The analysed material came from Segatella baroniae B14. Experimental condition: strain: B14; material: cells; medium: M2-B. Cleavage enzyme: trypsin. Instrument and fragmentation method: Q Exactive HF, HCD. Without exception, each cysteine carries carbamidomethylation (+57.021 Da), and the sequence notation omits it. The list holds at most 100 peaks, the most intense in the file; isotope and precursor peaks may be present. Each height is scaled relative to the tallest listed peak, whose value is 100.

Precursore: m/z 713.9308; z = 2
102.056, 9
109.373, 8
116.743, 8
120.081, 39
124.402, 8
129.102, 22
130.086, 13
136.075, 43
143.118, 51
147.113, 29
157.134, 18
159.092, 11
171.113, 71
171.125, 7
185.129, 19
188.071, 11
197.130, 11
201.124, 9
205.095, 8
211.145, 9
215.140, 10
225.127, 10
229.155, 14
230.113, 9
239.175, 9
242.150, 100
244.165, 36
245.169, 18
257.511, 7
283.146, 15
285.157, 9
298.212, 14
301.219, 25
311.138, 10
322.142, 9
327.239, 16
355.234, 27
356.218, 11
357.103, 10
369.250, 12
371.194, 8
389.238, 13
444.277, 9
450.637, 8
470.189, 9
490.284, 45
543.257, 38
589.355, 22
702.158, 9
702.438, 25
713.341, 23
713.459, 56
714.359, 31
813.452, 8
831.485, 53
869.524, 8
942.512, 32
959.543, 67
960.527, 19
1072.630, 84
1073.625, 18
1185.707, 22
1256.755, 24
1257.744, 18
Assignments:
147.113,y1
389.238,y3
490.284,y4
589.355,y5
702.438,y6
831.485,y7
959.543,y8
1072.630,y9
1185.707,y10
1256.755,y11
171.113,b2
242.150,b3
355.234,b4
129.102,y1-H2O
130.086,y1-NH3
942.512,y8-NH3
143.118,a2
327.239,a4
157.134,int(AL-CO)
185.129,int(AL)
197.130,int(TL-H2O)
201.124,int(VT)
215.140,int(TL)
298.212,int(ALL)
371.194,int(LQE)
102.056,Imm-E
1073.625,y9 13C
Putative peptide: AVALLQELVTLEK
Reliability: 0.99
Modifications: none
Molecular formula: C65H115N15O20
Theoretical neutral mass: 1425.8443 Da
Mass error: +1.9 ppm
Explained intensity: 59%
Backbone bonds with an ion: 10 of 12
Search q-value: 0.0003
From protein: Outer membrane assembly lipoprotein YfiO (yfiO, D8DYB0)
Position in protein: 50-62
Precursor neutral mass: 1425.847 Da